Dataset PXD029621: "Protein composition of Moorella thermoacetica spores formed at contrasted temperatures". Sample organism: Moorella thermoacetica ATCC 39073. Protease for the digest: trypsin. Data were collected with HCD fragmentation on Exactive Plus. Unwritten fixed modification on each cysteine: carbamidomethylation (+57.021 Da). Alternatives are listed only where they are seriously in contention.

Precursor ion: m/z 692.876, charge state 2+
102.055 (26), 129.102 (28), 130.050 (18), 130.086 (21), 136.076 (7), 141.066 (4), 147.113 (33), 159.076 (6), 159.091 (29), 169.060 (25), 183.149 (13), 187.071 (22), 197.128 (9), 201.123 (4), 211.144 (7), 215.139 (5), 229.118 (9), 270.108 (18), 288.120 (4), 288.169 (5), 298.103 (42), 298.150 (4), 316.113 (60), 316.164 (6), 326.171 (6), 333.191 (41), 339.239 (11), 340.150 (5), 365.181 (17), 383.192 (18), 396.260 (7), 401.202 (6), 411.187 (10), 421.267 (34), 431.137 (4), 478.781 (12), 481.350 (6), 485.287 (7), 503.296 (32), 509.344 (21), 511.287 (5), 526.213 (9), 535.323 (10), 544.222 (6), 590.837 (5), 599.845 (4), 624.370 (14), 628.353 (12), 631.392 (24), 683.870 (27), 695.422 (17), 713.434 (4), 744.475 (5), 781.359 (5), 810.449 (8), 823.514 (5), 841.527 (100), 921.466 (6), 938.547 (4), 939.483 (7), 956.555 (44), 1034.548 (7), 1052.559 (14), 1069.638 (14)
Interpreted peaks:
* 147.113 = y1
* 333.191 = y2
* 503.296 = y4
* 631.392 = y5
* 744.475 = y6
* 841.527 = y7
* 421.267 = y7^2+
* 956.555 = y8
* 478.781 = y8^2+
* 1069.638 = y9
* 535.323 = y9^2+
* 599.845 = y10^2+
* 628.353 = y11^2+
* 187.071 = b2
* 316.113 = b3
* 544.222 = b5
* 939.483 = b9
* 1052.559 = b10
* 129.102 = y1-18
* 130.086 = y1-17
* 316.164 = y2-17
* 485.287 = y4-18
* 938.547 = y8-18
* 590.837 = y10-18^2+
* 169.060 = b2-18
* 298.103 = b3-18
* 411.187 = b4-18
* 526.213 = b5-18
* 921.466 = b9-18
* 1034.548 = b10-18
* 102.055 = a1
* 159.076 = a2
* 288.120 = a3
* 683.870 = prec-18^2+
* 183.149 = int(PI-28)
* 201.123 = int(ID-28)
* 211.144 = int(PI)
* 229.118 = int(ID)
* 326.171 = int(IDP)
* 339.239 = int(PIK)
* 396.260 = int(PIKG)
* 509.344 = int(PIKGI)
* 695.422 = int(PIKGIW)
* 159.091 = imm W
Candidate peptides:
1. EGEIDPIKGIWK 99%
Molecular formula: C64H101N15O19
Calculated monoisotopic mass: 1383.7398 Da
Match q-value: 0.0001
Observed mass: 1383.737 Da
Order taken from the database: none